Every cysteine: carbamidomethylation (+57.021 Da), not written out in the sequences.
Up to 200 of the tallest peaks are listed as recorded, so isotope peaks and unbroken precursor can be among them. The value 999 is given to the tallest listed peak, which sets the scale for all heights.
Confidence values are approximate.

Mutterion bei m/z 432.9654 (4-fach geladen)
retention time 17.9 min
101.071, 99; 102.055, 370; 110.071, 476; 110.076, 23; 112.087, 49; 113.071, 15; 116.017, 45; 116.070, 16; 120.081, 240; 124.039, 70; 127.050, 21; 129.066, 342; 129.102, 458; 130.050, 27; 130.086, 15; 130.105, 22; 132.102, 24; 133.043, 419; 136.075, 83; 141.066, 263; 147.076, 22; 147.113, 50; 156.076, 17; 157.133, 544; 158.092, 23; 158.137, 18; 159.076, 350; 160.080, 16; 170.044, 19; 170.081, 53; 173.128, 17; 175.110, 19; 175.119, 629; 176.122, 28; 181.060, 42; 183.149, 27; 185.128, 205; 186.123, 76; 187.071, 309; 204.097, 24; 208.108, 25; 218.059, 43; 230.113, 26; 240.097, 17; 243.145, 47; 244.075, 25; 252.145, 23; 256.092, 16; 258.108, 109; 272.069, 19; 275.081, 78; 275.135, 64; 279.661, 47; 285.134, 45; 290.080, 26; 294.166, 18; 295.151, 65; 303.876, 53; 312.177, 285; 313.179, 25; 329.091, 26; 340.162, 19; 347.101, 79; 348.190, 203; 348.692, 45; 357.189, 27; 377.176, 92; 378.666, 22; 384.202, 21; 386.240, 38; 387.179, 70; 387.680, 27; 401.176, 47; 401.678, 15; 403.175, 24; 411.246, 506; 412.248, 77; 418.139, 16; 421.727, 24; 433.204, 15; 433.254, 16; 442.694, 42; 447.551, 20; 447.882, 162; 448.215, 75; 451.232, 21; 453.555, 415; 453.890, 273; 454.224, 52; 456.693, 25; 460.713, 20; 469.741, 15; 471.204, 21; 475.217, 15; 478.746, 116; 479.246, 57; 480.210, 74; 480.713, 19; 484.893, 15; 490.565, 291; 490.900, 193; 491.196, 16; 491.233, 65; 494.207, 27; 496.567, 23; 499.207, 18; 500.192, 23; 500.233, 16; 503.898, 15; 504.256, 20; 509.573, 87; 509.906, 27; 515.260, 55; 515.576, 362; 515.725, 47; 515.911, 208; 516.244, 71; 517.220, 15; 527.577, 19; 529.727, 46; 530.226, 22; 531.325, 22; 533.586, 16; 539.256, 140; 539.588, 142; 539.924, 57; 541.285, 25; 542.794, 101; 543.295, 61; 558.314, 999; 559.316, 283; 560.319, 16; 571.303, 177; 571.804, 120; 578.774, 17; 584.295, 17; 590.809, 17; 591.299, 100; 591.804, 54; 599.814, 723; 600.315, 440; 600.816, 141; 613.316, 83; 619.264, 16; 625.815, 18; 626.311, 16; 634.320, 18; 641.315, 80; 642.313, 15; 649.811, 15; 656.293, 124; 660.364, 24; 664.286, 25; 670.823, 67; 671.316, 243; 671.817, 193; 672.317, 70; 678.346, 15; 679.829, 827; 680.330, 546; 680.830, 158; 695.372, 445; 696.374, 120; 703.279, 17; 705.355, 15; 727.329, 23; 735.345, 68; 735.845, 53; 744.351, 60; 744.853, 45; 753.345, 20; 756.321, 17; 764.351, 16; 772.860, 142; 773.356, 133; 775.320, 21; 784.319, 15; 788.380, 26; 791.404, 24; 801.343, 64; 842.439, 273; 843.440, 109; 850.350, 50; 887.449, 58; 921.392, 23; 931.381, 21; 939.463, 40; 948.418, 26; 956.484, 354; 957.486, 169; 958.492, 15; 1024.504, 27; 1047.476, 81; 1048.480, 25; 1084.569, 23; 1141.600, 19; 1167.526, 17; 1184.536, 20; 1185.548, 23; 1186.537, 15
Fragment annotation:
| m/z | ion |
|---|---|
| 175.119 | y1 |
| 312.177 | y2 |
| 411.246 | y3 |
| 558.314 | y4 |
| 279.661 | y4(2+) |
| 695.372 | y5 |
| 348.190 | y5(2+) |
| 842.439 | y6 |
| 421.727 | y6(2+) |
| 956.484 | y7 |
| 478.746 | y7(2+) |
| 1084.569 | y8 |
| 542.794 | y8(2+) |
| 1141.600 | y9 |
| 571.303 | y9(2+) |
| 599.814 | y10(2+) |
| 679.829 | y11(2+) |
| 453.555 | y11(3+) |
| 744.351 | y12(2+) |
| 496.567 | y12(3+) |
| 772.860 | y13(2+) |
| 515.576 | y13(3+) |
| 539.256 | y14(3+) |
| 185.128 | b2 |
| 387.179 | b8(2+) |
| 158.092 | y1-NH3 |
| 294.166 | y2-H2O |
| 295.151 | y2-NH3 |
| 541.285 | y4-NH3 |
| 678.346 | y5-NH3 |
| 939.463 | y7-NH3 |
| 591.299 | y10-NH3(2+) |
| 671.316 | y11-NH3(2+) |
| 735.345 | y12-H2O(2+) |
| 764.351 | y13-NH3(2+) |
| 157.133 | a2 |
| 101.071 | internal AG-CO |
| 129.066 | internal AG |
| 159.076 | internal GE-CO |
| 186.123 | internal GK |
| 187.071 | internal GE |
| 218.059 | internal CG |
| 240.097 | internal AGE-H2O |
| 243.145 | internal KN |
| 258.108 | internal AGE |
| 272.069 | internal EC-H2O |
| 275.081 | internal CGG |
| 285.134 | internal FH |
| 290.080 | internal EC |
| 329.091 | internal GEC-H2O |
| 347.101 | internal GEC |
| 357.189 | internal GGKN |
| 384.202 | internal HFV |
| 403.175 | internal CGGK |
| 418.139 | internal AGEC |
| 102.055 | Imm-E |
| 110.071 | Imm-H |
| 112.087 | Imm-R-NH3 |
| 120.081 | Imm-F |
| 133.043 | Imm-C(cam) |
| 158.137 | a2+i |
| 160.080 | internal GE-CO+i |
| 176.122 | y1+i |
| 313.179 | y2+i |
| 348.692 | y5(2+)+i |
| 387.680 | b8(2+)+i |
| 412.248 | y3+i |
| 453.890 | y11(3+)+i |
| 454.224 | y11(3+)+2i |
| 479.246 | y7(2+)+i |
| 515.911 | y13(3+)+i |
| 516.244 | y13(3+)+2i |
| 539.588 | y14(3+)+i |
| 539.924 | y14(3+)+2i |
| 543.295 | y8(2+)+i |
| 559.316 | y4+i |
| 560.319 | y4+2i |
| 571.804 | y9(2+)+i |
| 591.804 | y10-NH3(2+)+i |
| 600.315 | y10(2+)+i |
| 600.816 | y10(2+)+2i |
| 671.817 | y11-NH3(2+)+i |
| 672.317 | y11-NH3(2+)+2i |
| 680.330 | y11(2+)+i |
| 680.830 | y11(2+)+2i |
| 696.374 | y5+i |
| 735.845 | y12-H2O(2+)+i |
| 744.853 | y12(2+)+i |
| 773.356 | y13(2+)+i |
| 843.440 | y6+i |
| 957.486 | y7+i |
| 958.492 | y7+2i |
Peptide: LAGECGGKNFHFVHR - secure
Cleavages seen: 14 of 14
Source protein: Delta-1-pyrroline-5-carboxylate dehydrogenase, mitochondrial (ALDH4A1, P30038)
Residues: 311-325
Precursor neutral mass: 1727.832 Da

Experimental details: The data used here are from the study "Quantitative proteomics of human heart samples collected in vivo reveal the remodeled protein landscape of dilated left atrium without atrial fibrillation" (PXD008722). The sample analysed here came from Homo sapiens. Sample details: material: right atrium biopsy; clinical group: mitral valve regurgitation; fraction: 10. Proteins were digested with trypsin. Mass spectrometer: Q Exactive. Fragmentation method: HCD.